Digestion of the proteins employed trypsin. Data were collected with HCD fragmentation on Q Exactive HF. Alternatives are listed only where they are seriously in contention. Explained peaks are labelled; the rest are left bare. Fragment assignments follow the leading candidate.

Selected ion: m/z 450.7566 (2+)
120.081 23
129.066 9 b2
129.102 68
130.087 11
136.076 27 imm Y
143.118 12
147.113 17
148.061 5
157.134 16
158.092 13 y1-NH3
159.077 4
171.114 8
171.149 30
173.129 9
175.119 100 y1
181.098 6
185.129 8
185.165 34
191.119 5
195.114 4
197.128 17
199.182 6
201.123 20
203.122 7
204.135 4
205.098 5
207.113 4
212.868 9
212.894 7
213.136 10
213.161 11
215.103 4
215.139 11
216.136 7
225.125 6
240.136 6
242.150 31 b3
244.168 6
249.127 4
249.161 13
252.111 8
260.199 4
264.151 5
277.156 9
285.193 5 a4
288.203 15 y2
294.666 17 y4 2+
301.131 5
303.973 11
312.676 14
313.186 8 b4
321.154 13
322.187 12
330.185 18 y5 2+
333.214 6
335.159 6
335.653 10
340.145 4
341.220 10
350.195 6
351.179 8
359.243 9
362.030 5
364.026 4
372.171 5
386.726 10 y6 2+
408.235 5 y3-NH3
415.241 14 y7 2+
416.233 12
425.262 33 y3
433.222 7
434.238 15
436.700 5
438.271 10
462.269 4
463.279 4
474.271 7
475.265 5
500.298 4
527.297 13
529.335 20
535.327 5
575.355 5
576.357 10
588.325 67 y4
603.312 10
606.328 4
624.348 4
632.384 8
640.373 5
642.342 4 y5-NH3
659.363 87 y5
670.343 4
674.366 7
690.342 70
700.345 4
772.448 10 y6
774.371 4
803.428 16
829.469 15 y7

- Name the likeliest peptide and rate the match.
  1) AGLAYHLR: 99%

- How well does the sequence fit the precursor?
  Referenced to the computed m/z of 450.7561, the error is +1.0 ppm.

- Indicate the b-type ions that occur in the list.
  b2, b3 and b4.